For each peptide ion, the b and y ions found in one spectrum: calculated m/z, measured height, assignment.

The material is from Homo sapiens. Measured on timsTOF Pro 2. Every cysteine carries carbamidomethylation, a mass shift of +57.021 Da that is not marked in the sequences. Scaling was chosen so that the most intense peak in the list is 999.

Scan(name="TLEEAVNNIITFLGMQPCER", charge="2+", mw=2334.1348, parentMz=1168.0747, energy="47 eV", mzs=[304.162,473.224,544.261,561.245,643.330,689.304,757.373,820.344,871.416,877.365,984.500,990.450,1097.584,1137.518,1198.631,1238.566,1345.700,1351.650,1515.805,1646.846,1692.820], intensities=[591,550,550,999,214,724,102,734,112,275,449,469,601,122,571,683,418,224,122,102,479], ion=["y2+","b4+","b5+","y4+","b6+","y5+","b7+","y6+","b8+","y7+","b9+","y8+","b10+","y9+","b11+","y10+","b12+","y11+","b14+","b15+","y14+"])

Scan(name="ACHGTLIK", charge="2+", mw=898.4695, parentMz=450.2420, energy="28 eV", mzs=[260.197,369.134,373.281,426.155,474.329,527.203,531.350,640.287,668.409,753.371], intensities=[957,468,872,786,808,978,999,829,213,595], ion=["y2+","b3+","y3+","b4+","y4+","b5+","y5+","b6+","y6+","b7+"])

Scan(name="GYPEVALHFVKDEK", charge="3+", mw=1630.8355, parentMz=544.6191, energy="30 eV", mzs=[276.155,391.182,451.740,508.282,519.277,543.801,593.335,618.346,657.856,706.383,765.414,902.473,1086.594,1185.663,1241.668], intensities=[490,254,999,127,500,218,781,990,363,381,109,472,518,236,209], ion=["y2+","y3+","y7++","y8++","y4+","y9++","y10++","y5+","y11++","y12++","y6+","y7+","y9+","y10+","b11+"])

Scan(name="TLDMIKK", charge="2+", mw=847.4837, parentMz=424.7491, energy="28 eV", mzs=[275.208,330.166,388.292,519.332,634.359,702.385], intensities=[676,573,749,999,823,147], ion=["y2+","b3+","y3+","y4+","y5+","b6+"])

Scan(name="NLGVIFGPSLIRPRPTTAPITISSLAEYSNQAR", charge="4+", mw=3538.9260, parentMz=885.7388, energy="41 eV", mzs=[285.156,288.148,374.215,384.224,434.201,488.258,497.308,575.290,644.377,738.353,867.396,910.531,938.433,946.049,1051.118,1051.517,1101.641,1138.549,1158.184,1201.700,1225.581,1245.216,1337.276,1401.797,1483.329,1647.896], intensities=[502,497,154,211,137,257,57,999,57,388,400,143,382,234,348,291,57,194,297,68,171,337,331,68,194,280], ion=["b3+","y5++","y3+","b4+","y7++","y4+","b5+","y5+","b6+","y6+","y7+","b17++","y8+","b18++","b20++","y9+","b21++","y10+","b22++","b23++","y11+","b24++","b26++","b27++","b28++","b31++"])

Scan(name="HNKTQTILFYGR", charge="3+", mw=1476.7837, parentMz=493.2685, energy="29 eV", mzs=[232.140,380.204,395.204,481.252,542.272,542.301,609.310,655.356,768.440,869.488], intensities=[646,881,543,984,661,940,705,999,705,367], ion=["y2+","b3+","y3+","b4+","y4+","b9++","b5+","y5+","y6+","y7+"])

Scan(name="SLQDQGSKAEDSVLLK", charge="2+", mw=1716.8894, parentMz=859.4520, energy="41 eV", mzs=[260.197,329.182,373.281,444.209,559.381,572.267,629.289,674.408,716.321,803.451,844.416,874.488,1002.583,1044.496,1089.615,1146.636,1159.523,1246.555,1345.623,1389.722,1458.707], intensities=[475,437,949,587,999,150,250,937,262,425,250,312,125,762,824,262,961,549,699,125,275], ion=["y2+","b3+","y3+","b4+","y5+","b5+","b6+","y6+","b7+","y7+","b8+","y8+","y9+","b10+","y10+","y11+","b11+","b12+","b13+","y13+","b14+"])

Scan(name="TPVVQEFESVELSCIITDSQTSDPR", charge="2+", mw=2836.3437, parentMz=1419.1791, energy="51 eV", mzs=[272.172,575.278,790.369,930.457,1006.444,1017.489,1116.557,1119.528,1358.684,1445.716,1479.674], intensities=[816,426,134,292,500,122,244,999,268,122,366], ion=["y2+","y5+","y7+","b8+","y9+","b9+","b10+","y10+","b12+","b13+","y13+"])